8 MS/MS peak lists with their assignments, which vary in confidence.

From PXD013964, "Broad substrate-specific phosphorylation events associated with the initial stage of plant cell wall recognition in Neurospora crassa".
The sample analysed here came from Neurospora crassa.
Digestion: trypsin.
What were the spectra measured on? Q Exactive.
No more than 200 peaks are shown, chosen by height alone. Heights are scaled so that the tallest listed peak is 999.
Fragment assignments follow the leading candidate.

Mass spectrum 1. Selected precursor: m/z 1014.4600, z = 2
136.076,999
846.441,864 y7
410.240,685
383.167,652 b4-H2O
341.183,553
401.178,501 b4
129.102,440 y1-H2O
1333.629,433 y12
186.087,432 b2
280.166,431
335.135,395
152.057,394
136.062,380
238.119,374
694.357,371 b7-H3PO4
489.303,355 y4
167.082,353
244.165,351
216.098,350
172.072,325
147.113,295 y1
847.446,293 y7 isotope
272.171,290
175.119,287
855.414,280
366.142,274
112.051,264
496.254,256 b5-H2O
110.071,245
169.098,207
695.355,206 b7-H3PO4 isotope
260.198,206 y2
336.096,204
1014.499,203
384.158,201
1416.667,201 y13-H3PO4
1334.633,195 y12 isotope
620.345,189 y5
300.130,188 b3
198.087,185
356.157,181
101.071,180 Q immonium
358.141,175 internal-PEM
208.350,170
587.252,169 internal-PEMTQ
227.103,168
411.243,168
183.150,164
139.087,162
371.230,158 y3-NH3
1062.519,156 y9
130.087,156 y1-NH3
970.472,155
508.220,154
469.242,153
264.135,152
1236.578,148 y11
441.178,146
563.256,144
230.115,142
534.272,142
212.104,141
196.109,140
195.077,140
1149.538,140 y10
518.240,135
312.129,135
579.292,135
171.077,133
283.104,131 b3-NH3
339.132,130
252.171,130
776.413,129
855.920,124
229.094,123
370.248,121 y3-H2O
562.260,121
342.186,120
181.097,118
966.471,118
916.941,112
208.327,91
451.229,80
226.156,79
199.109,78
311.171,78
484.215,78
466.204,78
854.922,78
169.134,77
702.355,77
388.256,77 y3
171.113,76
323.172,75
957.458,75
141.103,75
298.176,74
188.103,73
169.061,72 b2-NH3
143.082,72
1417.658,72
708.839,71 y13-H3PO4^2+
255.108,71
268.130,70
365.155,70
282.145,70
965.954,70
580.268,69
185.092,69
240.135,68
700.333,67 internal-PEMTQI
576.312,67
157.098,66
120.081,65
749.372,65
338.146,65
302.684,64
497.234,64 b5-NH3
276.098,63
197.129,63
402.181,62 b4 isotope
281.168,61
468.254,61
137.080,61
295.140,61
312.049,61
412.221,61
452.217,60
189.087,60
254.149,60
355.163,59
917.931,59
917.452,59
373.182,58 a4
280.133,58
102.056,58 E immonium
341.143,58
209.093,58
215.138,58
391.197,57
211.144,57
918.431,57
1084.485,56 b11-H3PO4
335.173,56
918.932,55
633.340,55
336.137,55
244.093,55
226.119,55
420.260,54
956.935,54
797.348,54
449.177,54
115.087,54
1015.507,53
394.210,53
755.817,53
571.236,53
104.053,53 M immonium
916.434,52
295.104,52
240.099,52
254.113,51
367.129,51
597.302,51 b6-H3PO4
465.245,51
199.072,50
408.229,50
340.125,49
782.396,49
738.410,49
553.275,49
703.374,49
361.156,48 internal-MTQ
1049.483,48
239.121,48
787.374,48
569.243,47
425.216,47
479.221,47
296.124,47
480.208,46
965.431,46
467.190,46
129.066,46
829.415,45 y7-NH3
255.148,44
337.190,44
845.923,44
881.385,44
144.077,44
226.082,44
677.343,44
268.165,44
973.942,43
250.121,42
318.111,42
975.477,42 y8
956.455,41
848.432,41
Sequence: ANNTIT[Phospho]PSSSEPEMTQIK
Certainty: good, 90%
Modifications: phosphorylation on T6
Theoretical neutral mass: 2026.8919 Da

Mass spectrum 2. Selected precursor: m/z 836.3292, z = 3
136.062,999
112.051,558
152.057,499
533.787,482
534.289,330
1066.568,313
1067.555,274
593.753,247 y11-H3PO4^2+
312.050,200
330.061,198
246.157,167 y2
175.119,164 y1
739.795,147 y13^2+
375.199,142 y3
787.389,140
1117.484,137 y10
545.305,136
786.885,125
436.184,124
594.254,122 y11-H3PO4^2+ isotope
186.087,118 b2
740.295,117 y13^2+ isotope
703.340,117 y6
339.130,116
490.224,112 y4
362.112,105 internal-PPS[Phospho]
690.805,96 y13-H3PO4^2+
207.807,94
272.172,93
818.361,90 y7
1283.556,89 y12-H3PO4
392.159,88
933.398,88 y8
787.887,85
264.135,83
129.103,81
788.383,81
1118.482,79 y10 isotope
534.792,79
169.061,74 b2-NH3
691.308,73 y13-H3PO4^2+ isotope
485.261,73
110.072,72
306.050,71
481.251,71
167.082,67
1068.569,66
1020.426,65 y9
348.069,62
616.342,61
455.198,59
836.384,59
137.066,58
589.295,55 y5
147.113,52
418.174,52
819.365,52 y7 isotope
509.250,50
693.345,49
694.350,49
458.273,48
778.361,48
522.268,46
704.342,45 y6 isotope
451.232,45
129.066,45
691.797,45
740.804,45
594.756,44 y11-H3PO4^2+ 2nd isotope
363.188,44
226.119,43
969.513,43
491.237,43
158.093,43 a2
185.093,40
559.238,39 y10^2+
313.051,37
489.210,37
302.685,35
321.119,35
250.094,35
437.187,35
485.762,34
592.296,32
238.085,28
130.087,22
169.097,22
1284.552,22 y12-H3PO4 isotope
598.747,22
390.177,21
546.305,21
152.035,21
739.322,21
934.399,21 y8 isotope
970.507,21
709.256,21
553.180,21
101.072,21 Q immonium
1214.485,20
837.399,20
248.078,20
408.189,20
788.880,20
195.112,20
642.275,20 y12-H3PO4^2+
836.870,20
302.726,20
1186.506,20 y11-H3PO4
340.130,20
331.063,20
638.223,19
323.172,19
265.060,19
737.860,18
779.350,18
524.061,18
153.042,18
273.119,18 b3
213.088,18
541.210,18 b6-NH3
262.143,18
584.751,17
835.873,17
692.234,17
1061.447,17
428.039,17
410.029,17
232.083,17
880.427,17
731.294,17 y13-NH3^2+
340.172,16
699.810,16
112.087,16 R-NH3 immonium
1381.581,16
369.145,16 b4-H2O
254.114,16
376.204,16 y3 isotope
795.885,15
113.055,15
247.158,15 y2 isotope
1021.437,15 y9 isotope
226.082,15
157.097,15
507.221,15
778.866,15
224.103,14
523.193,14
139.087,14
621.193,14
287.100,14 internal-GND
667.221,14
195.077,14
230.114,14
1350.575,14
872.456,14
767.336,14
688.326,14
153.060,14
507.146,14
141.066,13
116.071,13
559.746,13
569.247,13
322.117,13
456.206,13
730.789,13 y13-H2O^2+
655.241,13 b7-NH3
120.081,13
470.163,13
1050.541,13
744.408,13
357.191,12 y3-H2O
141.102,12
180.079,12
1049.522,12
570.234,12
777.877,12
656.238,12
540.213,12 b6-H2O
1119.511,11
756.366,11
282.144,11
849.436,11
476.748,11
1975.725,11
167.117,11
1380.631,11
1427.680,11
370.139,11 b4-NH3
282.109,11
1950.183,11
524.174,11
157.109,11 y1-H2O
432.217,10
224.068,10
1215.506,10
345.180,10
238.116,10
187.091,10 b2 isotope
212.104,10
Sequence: GQSNGNNAGNDPPS[Phospho]PSDDNVDEAR
Certainty: firm, 99%
Modifications: phosphorylation on S14
Theoretical neutral mass: 2505.9630 Da

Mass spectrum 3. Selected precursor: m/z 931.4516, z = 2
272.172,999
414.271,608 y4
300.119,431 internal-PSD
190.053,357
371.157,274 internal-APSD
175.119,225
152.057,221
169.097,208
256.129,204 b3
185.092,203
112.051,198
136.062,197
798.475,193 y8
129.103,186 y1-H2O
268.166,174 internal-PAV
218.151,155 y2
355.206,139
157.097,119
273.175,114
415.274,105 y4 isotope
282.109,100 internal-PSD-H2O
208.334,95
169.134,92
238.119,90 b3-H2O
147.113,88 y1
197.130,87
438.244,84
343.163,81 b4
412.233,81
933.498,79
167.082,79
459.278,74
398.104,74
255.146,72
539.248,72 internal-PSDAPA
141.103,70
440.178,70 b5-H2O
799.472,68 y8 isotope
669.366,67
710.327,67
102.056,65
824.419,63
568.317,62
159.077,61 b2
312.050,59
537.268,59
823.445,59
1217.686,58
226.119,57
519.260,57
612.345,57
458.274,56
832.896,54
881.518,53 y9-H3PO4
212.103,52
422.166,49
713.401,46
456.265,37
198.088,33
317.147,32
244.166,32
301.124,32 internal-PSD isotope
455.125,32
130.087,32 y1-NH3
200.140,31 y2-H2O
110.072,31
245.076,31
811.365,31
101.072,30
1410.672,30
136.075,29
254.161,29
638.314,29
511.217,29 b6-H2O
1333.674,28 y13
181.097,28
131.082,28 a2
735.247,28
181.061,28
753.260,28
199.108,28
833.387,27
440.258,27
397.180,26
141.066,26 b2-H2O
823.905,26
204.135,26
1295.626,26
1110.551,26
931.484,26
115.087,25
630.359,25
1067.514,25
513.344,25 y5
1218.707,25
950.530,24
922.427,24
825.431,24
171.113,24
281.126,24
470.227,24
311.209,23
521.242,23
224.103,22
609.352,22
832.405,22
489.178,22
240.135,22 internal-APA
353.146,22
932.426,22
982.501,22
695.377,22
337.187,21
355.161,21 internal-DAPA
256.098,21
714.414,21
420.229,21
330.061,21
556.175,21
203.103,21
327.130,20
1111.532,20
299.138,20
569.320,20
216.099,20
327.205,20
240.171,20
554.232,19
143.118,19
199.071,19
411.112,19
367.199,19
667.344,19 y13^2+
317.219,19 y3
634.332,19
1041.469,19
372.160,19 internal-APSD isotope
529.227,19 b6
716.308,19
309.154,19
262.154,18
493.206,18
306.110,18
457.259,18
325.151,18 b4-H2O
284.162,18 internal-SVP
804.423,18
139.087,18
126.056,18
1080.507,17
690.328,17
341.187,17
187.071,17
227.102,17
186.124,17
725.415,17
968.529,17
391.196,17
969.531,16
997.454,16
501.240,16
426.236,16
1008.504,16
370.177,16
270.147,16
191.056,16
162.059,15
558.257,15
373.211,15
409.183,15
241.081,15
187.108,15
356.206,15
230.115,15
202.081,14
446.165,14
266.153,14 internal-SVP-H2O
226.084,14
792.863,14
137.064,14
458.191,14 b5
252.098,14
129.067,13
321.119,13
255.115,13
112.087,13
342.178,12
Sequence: SAPSDAPAVST[Phospho]PTSVPVAK
Certainty: fair, 70%
Runners-up: SAPSDAPAVS[Phospho]TPTSVPVAK, speculative, 25%

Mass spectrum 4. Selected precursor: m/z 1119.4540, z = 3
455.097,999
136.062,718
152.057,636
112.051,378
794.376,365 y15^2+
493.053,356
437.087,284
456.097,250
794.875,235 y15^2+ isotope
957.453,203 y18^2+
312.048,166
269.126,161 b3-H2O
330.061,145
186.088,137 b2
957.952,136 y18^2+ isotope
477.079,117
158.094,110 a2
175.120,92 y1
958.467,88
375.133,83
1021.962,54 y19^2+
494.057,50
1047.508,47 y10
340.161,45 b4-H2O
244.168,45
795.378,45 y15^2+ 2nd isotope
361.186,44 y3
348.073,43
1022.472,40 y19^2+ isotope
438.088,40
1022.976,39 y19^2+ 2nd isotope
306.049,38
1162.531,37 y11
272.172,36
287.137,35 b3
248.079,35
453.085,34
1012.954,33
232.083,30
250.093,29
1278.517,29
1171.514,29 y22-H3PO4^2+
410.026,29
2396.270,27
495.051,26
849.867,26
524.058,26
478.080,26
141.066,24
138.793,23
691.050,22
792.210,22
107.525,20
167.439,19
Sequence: NATATNDNDDS[Phospho]DEPTQPGRDDATSQAVEGER
Certainty: good, 85%
Runners-up: another sequence or form, speculative, 15%
Modifications: phosphorylation on S11
Theoretical neutral mass: 3355.3346 Da

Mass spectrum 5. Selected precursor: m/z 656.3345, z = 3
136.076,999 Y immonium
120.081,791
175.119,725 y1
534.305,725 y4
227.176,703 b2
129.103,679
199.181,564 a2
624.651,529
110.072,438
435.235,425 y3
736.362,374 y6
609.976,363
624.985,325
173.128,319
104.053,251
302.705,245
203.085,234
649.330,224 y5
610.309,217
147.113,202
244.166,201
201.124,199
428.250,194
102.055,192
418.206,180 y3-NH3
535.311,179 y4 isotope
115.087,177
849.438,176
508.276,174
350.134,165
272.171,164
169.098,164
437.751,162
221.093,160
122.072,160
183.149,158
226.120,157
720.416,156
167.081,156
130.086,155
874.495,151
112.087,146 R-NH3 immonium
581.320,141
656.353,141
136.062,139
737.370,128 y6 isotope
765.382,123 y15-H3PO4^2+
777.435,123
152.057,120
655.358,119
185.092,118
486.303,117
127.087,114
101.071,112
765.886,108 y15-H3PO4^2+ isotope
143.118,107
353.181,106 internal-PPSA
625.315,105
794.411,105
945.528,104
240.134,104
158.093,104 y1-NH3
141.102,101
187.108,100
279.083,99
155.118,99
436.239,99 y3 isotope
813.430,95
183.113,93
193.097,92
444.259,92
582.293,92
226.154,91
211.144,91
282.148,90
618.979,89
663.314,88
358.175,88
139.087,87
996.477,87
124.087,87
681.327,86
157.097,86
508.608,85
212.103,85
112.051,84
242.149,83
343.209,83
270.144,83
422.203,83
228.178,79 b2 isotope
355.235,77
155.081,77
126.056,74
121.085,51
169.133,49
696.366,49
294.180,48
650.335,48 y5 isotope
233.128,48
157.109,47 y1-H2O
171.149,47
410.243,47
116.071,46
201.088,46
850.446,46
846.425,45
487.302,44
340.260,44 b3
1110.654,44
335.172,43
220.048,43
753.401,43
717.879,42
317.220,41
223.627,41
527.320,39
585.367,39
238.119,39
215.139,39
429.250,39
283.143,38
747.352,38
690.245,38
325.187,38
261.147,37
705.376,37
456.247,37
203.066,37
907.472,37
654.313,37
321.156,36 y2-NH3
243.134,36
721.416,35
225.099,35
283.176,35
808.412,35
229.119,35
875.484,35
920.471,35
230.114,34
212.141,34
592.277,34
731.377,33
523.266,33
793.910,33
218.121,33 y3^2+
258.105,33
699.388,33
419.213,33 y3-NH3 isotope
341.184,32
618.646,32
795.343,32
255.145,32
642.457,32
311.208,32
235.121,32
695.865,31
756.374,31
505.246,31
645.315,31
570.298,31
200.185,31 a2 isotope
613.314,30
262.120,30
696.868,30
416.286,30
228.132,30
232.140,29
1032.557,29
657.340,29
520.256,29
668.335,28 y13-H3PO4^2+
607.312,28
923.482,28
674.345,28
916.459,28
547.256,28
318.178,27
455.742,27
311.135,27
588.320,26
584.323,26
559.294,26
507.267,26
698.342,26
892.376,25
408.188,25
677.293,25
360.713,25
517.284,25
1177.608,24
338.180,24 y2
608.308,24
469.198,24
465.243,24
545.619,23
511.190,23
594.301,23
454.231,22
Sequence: LLLPPSAS[Phospho]TSALSDVPYR
Certainty: speculative, 30%
Runners-up: LLLPPSASTS[Phospho]ALSDVPYR, speculative, 25%; LLLPPS[Phospho]ASTSALSDVPYR, speculative, 20%; LLLPPSAST[Phospho]SALSDVPYR, speculative, 15%

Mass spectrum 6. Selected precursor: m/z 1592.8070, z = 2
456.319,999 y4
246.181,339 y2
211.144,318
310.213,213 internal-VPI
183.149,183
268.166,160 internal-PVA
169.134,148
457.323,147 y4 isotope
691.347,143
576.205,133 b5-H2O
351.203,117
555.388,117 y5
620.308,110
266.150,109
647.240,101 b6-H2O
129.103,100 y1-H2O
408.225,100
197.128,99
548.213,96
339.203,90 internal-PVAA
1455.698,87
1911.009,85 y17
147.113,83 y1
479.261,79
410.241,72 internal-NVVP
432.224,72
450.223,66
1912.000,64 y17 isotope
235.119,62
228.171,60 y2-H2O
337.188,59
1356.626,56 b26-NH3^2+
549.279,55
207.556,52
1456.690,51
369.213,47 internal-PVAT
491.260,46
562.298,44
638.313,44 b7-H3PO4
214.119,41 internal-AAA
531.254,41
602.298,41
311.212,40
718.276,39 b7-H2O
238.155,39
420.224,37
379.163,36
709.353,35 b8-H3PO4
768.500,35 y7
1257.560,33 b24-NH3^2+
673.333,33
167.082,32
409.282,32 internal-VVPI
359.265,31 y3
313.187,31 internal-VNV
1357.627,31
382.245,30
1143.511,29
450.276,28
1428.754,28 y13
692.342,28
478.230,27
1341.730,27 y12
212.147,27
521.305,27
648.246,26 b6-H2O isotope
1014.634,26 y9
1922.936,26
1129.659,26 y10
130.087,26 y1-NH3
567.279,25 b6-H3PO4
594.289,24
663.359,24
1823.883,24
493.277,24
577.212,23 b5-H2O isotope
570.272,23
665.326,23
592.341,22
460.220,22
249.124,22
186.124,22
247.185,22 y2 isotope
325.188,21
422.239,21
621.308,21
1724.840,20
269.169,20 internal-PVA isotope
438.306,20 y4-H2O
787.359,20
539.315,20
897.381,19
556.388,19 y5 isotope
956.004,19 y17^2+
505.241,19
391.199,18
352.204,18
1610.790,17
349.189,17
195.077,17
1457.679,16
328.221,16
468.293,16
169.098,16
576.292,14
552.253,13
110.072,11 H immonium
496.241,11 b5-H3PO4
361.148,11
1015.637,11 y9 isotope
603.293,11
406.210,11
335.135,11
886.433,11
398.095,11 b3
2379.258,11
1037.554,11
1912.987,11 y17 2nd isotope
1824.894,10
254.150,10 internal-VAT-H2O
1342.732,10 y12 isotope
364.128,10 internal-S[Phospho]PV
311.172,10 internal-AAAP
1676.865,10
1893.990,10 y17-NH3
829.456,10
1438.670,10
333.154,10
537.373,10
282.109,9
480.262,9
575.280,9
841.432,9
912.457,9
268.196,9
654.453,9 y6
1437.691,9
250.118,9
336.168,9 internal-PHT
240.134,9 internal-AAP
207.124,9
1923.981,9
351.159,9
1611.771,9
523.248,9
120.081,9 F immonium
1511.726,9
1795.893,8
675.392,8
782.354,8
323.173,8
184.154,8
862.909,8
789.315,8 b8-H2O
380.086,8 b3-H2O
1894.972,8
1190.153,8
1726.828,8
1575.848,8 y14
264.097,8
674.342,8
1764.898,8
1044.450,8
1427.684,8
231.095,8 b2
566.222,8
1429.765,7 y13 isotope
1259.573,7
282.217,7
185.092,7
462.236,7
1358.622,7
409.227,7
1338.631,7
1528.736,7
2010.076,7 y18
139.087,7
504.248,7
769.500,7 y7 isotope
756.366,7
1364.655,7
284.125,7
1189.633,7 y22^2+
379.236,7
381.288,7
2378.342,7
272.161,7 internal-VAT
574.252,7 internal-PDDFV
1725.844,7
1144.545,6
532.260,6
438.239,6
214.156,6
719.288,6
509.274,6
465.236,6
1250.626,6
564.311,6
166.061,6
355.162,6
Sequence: ETS[Phospho]PVAAAPVATVPHTFSPDDFVNVVPIVK
Certainty: fair, 80%
Runners-up: ET[Phospho]SPVAAAPVATVPHTFSPDDFVNVVPIVK, speculative, 15%

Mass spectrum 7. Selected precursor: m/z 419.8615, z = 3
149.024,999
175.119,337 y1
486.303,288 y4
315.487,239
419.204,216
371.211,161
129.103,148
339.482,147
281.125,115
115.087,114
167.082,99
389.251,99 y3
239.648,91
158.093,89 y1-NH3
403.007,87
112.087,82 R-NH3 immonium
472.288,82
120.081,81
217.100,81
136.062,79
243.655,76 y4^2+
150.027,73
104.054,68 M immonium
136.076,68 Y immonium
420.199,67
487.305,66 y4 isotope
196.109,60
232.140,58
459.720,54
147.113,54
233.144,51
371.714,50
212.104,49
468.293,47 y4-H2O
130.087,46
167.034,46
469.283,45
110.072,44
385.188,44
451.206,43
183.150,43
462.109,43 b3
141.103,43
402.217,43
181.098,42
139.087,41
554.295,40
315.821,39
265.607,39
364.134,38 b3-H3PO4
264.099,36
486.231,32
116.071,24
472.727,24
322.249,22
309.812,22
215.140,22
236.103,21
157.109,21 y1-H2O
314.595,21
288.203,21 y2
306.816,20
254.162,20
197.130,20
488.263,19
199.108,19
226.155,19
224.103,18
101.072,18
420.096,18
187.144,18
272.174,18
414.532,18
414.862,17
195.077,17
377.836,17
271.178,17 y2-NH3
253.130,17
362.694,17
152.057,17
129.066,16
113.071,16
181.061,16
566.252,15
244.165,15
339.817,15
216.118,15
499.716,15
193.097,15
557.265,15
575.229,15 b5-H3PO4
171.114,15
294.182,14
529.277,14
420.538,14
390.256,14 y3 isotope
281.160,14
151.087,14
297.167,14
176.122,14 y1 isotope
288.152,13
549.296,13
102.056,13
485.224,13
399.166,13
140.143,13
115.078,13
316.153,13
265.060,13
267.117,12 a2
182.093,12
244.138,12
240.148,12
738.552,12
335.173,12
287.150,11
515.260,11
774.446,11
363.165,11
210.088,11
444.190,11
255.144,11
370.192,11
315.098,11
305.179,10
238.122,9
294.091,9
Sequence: MYS[Phospho]PNVPTLR
Certainty: firm, 98%
Modifications: phosphorylation on S3
Theoretical neutral mass: 1256.5625 Da

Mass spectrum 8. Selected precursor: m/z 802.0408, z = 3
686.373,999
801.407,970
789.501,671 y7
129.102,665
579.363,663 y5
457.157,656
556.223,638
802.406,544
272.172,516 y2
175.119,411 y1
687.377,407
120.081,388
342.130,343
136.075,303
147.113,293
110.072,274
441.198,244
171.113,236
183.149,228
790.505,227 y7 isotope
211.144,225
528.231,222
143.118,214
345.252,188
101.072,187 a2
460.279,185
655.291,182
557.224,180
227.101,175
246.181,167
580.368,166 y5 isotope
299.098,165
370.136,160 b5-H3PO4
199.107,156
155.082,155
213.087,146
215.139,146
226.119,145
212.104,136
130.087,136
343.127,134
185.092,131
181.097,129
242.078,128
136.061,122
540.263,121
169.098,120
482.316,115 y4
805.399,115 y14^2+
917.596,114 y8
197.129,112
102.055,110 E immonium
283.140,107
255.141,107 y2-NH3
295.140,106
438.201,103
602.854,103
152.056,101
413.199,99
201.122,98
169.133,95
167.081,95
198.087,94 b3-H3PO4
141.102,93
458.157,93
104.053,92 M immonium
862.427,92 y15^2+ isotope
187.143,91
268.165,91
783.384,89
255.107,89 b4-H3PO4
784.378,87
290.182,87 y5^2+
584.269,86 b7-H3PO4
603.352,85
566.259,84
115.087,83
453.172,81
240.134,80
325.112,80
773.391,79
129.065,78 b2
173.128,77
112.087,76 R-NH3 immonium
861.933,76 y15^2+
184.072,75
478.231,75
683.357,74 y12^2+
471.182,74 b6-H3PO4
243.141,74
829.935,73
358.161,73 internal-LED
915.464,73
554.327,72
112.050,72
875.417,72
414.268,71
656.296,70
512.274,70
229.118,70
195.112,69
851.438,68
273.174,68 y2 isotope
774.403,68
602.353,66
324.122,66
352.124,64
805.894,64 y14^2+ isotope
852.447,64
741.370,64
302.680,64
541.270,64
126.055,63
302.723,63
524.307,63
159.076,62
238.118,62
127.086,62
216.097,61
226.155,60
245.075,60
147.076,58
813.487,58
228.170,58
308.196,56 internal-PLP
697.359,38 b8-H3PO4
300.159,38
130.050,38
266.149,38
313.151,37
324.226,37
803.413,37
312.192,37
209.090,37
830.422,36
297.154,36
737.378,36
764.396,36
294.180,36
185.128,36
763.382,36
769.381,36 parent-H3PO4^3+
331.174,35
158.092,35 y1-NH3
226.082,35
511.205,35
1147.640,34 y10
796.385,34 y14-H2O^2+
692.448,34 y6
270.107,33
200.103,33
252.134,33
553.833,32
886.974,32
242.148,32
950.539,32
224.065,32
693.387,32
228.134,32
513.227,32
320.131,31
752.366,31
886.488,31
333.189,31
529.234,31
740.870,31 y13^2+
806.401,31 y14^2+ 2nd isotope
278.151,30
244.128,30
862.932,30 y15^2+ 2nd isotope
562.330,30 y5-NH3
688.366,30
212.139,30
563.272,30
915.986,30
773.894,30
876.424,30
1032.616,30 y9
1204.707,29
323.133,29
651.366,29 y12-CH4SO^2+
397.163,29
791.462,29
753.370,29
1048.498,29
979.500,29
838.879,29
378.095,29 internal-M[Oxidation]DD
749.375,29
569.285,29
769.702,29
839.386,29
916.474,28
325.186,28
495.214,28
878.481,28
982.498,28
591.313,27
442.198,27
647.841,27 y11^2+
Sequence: AGS[Phospho]GDTLLEDAM[Oxidation]DDKPLPPIPR
Certainty: fair, 75%
Runners-up: AGSGDT[Phospho]LLEDAM[Oxidation]DDKPLPPIPR, speculative, 20%